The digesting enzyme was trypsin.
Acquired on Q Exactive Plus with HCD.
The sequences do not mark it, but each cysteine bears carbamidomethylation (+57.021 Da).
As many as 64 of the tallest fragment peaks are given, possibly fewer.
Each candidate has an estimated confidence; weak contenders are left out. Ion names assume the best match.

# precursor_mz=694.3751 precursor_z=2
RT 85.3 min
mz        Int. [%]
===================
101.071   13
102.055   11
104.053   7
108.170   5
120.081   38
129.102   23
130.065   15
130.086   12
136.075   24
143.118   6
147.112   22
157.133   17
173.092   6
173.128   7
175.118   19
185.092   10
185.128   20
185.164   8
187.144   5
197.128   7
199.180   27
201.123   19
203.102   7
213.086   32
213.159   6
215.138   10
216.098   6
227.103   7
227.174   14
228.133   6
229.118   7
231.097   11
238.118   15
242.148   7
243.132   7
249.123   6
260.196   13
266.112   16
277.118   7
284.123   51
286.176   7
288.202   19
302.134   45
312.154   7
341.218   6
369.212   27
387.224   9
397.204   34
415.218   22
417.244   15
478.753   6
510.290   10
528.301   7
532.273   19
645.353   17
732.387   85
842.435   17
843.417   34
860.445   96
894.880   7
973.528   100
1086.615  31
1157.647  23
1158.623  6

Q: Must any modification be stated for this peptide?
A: No modifications to list.

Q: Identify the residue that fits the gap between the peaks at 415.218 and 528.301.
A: Between the peaks lies a gap of 113.083, matching leucine or isoleucine (L/I), for which the residue mass is 113.084.

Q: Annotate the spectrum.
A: imm. Q 101.071, a1 102.055, internal AL-CO 157.133, internal TA 173.092, internal SL-CO 173.128, y1 175.118, internal AL 185.128, internal LL-CO 199.180, internal SL 201.123, a2 203.102, b2-H2O 213.086, internal EL-CO 215.138, internal QS 216.098, internal LL 227.174, internal LD 229.118, b2 231.097, internal LQ 242.148, internal EL 243.132, b3-H2O 284.123, internal TAL 286.176, y2 288.202, b3 302.134, a4 387.224, b4-H2O 397.204, b4 415.218, y3 417.244, y8-NH3^2 478.753, b5-H2O 510.290, b5 528.301, y4 532.273, y5 645.353, y6 732.387, y7-H2O 842.435, y7-NH3 843.417, y7 860.445, y8 973.528, y9 1086.615, y10 1157.647

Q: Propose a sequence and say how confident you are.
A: ETALLQSLDELR
Conf.: 99%

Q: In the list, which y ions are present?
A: y1, y2, y3, y4, y5, y6, y7, y8, y9 and y10.

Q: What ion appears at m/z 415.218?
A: The peak at m/z 415.218 belongs to b4, i.e. the first 4 residues (ETAL), charge 1+.

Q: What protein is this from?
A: TATA element modulatory factor 1 TATA binding domain-containing protein (AXG93_3017s1040, A0A176WHG9), residues 519 to 530.